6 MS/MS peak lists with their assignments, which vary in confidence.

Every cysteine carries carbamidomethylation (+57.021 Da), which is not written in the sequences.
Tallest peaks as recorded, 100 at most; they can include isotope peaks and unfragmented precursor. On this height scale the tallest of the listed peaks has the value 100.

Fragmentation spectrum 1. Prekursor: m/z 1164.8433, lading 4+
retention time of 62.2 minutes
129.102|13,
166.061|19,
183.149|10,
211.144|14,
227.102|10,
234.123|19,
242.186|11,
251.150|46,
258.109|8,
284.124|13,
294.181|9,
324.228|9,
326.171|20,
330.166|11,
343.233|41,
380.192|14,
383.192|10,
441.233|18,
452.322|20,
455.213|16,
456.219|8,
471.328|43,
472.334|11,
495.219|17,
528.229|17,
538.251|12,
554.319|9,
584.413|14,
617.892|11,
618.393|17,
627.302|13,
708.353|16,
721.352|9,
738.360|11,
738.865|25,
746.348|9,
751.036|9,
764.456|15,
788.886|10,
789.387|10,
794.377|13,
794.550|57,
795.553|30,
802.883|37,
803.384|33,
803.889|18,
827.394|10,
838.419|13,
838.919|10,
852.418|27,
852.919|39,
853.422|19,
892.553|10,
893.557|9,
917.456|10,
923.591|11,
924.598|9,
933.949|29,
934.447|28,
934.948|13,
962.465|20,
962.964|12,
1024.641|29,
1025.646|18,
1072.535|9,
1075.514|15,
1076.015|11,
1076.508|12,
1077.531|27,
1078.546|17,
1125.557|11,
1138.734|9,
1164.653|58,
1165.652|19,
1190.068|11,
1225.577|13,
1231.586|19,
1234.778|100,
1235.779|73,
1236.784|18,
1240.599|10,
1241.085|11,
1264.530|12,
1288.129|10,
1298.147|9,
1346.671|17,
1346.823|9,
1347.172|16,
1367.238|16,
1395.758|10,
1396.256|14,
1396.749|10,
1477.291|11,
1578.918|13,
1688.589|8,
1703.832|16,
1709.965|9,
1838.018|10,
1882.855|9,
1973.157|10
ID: LHEDKKYYPTAEEVYGPEVETIVQ(+0.98)EEDTQPLTEPIIKPVK
Confidence in the match: fairly confident, 85%
Close rivals: LHEDKKYYPTAEEVYGPEVETIVQEEDTQ(+0.98)PLTEPIIKPVK - doubtful, 15%
Elemental formula: C211H327N47O71; Calculated mass: 4655.3422 Da; Intensity explained: 68%; Bond coverage: 19 of 39; From protein: 116 kDa U5 small nuclear ribonucleoprotein component (EFTUD2, Q15029)
Fragment ions (best match):
343.23	y3
471.33	y4
584.41	y5
794.55	y7
923.59	y8
1024.64	y9
1234.78	y11
617.89	y11++
1578.92	y14
1367.24	y24++
251.15	b2
380.19	b3
495.22	b4
1077.53	b8
1346.67	b11
738.36	b12++
802.88	b13++
1703.83	b14
852.42	b14++
933.95	b15++
962.47	b16++
1075.51	b18++
129.10	y1-H2O
794.38	b13-NH3++
1231.59	b21-NH3++
1288.13	b22-NH3++
183.15	int PL-CO
211.14	int PL
227.10	int PE
242.19	int IK
284.12	int GPE
324.23	int PII
326.17	int PEV
330.17	int VET
383.19	int GPEV
441.23	int PLTE
452.32	int PIIK
455.21	int PEVE
528.23	int PTAEE
627.30	int PTAEEV
456.22	int PEVE isotope
472.33	y4 isotope
795.55	y7 isotope
803.38	b13++ isotope
803.89	b13++ 2nd isotope
852.92	b14++ isotope
853.42	b14++ 2nd isotope
924.60	y8 isotope
934.45	b15++ isotope
934.95	b15++ 2nd isotope
962.96	b16++ isotope
1025.65	y9 isotope
1076.02	b18++ isotope
1076.51	b18++ 2nd isotope
1235.78	y11 isotope
1236.78	y11 2nd isotope

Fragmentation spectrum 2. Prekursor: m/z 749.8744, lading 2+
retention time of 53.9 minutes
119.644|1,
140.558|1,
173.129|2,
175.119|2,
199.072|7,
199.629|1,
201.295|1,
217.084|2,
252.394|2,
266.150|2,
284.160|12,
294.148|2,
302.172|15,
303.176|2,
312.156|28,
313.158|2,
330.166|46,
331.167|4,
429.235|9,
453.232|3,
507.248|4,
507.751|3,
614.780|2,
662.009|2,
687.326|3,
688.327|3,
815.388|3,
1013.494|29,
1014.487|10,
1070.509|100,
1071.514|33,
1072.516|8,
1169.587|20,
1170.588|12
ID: (+42.01)-SSLVGPTQSFFMR
Confidence in the match: confident, 99%
Elemental formula: C67H103N17O20S; Calculated mass: 1497.7286 Da; Intensity explained: 89%; Bond coverage: 8 of 12; From protein: B-lymphocyte antigen CD20 (MS4A1, P11836)
Fragment ions:
175.12	y1
453.23	y3
687.33	y5
815.39	y6
1013.49	y8
507.25	y8++
1070.51	y9
1169.59	y10
217.08	b2
330.17	b3
429.24	b4
199.07	b2-H2O
312.16	b3-H2O
302.17	a3
303.18	a3 isotope
313.16	b3-H2O isotope
331.17	b3 isotope
507.75	y8++ isotope
1071.51	y9 isotope
1072.52	y9 2nd isotope
1170.59	y10 isotope

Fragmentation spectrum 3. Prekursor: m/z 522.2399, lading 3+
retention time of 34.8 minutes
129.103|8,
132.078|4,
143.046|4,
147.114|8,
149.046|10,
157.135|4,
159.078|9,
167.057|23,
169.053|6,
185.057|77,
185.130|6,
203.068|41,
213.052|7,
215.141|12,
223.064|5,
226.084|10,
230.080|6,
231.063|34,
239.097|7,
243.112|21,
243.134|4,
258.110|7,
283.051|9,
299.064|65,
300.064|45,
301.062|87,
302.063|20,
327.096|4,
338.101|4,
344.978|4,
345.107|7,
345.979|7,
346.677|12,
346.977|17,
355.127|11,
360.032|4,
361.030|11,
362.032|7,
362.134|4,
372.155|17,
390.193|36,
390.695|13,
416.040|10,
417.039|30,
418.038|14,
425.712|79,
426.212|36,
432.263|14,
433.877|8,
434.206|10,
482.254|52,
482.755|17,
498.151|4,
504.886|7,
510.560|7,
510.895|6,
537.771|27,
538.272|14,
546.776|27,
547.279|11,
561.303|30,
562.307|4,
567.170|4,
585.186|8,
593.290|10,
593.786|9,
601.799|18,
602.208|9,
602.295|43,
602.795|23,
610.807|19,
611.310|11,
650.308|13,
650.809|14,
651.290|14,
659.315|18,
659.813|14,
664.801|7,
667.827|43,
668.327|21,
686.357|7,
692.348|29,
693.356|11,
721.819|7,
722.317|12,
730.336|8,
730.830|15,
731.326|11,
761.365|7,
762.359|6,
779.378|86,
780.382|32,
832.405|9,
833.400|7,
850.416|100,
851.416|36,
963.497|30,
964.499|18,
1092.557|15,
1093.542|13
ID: DDNQEIASM(+15.99)ERQL
Confidence in the match: confident, 99%
Elemental formula: C61H101N19O27S; Calculated mass: 1563.6835 Da; Intensity explained: 58%; Bond coverage: 7 of 12; From protein: Intraflagellar transport protein 74 homolog (IFT74, Q96LB3)
Fragment ions:
692.35	y5
346.68	y5++
779.38	y6
390.19	y6++
850.42	y7
425.71	y7++
963.50	y8
482.25	y8++
546.78	y9++
610.81	y10++
667.83	y11++
231.06	b2
345.11	b3
602.21	b5
243.13	y2-NH3
761.37	y6-H2O
832.41	y7-H2O
537.77	y9-H2O++
601.80	y10-H2O++
602.30	y10-NH3++
659.32	y11-NH3++
213.05	b2-H2O
327.10	b3-H2O
585.19	b5-NH3
203.07	a2
157.14	int IA-CO
159.08	int AS
185.13	int IA
230.08	int DN
243.11	int NQ
258.11	int QE
372.16	int NQE
390.70	y6++ isotope
426.21	y7++ isotope
482.76	y8++ isotope
538.27	y9-H2O++ isotope
547.28	y9++ isotope
602.80	y10-NH3++ isotope
611.31	y10++ isotope
659.81	y11-NH3++ isotope
668.33	y11++ isotope
693.36	y5 isotope
780.38	y6 isotope
851.42	y7 isotope
964.50	y8 isotope

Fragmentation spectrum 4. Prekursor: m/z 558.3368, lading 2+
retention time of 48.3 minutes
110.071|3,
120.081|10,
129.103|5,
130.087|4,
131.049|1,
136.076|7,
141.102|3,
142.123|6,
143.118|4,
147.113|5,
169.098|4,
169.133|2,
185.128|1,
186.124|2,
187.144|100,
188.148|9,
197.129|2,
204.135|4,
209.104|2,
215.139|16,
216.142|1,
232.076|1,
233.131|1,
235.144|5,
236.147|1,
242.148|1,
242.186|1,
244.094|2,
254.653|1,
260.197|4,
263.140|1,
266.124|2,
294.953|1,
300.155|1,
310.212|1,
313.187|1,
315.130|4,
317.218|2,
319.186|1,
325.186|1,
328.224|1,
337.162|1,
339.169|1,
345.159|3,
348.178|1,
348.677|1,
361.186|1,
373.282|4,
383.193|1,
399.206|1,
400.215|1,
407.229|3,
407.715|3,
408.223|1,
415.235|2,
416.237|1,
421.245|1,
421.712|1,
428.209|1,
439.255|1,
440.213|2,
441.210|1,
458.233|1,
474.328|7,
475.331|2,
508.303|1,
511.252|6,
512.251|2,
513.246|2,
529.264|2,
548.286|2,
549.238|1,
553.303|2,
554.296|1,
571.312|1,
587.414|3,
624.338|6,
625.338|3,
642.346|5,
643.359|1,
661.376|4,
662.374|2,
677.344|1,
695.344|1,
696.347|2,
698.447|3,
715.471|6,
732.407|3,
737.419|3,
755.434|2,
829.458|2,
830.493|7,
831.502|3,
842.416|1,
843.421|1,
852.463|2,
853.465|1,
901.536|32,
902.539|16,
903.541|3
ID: TIADQITLLK
Confidence in the match: confident, 99%
Elemental formula: C50H90N12O16; Calculated mass: 1114.6598 Da; Intensity explained: 68%; Bond coverage: 8 of 9
Fragment ions:
147.11	y1
260.20	y2
373.28	y3
474.33	y4
587.41	y5
715.47	y6
830.49	y7
901.54	y8
215.14	b2
529.26	b5
642.35	b6
129.10	y1-H2O
130.09	y1-NH3
242.19	y2-H2O
698.45	y6-NH3
197.13	b2-H2O
383.19	b4-H2O
511.25	b5-H2O
624.34	b6-H2O
187.14	a2
185.13	int IA
242.15	int QI
244.09	int DQ
300.16	int IAD
310.21	int ITL-H2O
315.13	int ADQ
328.22	int ITL
188.15	a2 isotope
216.14	b2 isotope
475.33	y4 isotope
512.25	b5-H2O isotope
625.34	b6-H2O isotope
831.50	y7 isotope
902.54	y8 isotope
903.54	y8 2nd isotope

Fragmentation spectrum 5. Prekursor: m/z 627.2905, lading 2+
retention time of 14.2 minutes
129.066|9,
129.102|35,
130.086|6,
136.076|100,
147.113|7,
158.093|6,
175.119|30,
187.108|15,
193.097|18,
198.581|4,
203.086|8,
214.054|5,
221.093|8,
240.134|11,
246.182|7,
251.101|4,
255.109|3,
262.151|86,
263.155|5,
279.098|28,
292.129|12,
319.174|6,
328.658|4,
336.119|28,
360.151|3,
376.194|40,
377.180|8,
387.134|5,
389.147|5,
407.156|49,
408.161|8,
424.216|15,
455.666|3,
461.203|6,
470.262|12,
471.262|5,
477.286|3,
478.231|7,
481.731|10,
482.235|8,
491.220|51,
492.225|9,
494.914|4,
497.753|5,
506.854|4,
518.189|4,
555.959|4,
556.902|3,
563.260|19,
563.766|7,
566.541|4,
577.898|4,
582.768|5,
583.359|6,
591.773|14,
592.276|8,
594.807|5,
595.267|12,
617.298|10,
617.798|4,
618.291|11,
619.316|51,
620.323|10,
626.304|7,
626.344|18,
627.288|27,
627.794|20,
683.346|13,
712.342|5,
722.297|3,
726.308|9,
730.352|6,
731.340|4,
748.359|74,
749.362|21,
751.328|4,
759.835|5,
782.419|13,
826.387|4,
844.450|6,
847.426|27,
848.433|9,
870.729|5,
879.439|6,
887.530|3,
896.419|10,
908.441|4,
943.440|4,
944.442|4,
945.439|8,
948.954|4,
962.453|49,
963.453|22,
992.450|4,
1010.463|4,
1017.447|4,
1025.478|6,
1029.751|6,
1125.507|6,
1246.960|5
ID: AGYDVEKNN(+0.98)SR
Confidence in the match: fairly confident, 95%
Close rivals: AGYDVEKN(+0.98)NSR - doubtful, 5%
Elemental formula: C51H80N16O21; Calculated mass: 1252.5684 Da; Intensity explained: 68%; Bond coverage: 10 of 10
Fragment ions (best match):
175.12	y1
262.15	y2
377.18	y3
491.22	y4
619.32	y5
748.36	y6
847.43	y7
424.22	y7++
962.45	y8
481.73	y8++
1125.51	y9
563.26	y9++
591.77	y10++
129.07	b2
292.13	b3
407.16	b4
158.09	y1-NH3
360.15	y3-NH3
730.35	y6-H2O
944.44	y8-H2O
582.77	y10-H2O++
389.15	b4-H2O
618.29	precursor-H2O++
627.29	precursor++
193.10	int GY-CO
221.09	int GY
251.10	int YD-CO
279.10	int YD
336.12	int GYD
136.08	imm. Y
263.16	y2 isotope
408.16	b4 isotope
482.24	y8++ isotope
492.23	y4 isotope
563.77	y9++ isotope
592.28	y10++ isotope
620.32	y5 isotope
627.79	precursor++ isotope
749.36	y6 isotope
848.43	y7 isotope
963.45	y8 isotope

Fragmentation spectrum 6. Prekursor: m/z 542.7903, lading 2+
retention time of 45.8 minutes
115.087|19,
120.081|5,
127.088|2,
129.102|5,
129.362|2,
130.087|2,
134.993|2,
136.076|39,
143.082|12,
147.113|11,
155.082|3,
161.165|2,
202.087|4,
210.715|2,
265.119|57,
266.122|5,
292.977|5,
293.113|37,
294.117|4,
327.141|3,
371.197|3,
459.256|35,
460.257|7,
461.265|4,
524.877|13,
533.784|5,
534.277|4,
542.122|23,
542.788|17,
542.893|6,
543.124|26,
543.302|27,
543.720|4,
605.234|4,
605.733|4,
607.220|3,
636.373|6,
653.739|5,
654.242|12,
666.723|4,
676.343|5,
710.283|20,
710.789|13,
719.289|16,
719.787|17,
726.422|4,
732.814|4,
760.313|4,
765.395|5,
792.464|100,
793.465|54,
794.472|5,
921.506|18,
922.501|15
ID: YEGVRGLYK
Confidence in the match: tentative, 40%
Close rivals: YERLQTFK - doubtful, 15%
Fragment ions (best match):
147.11	y1
636.37	y5
792.46	y7
921.51	y8
293.11	b2
129.10	y1-H2O
130.09	y1-NH3
265.12	a2
533.78	precursor-H2O++
534.28	precursor-NH3++
542.79	precursor++
136.08	imm. Y
266.12	a2 isotope
294.12	b2 isotope
793.47	y7 isotope
794.47	y7 2nd isotope
922.50	y8 isotope

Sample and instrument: Sample organism: Homo sapiens. MS2 fragmentation method: HCD.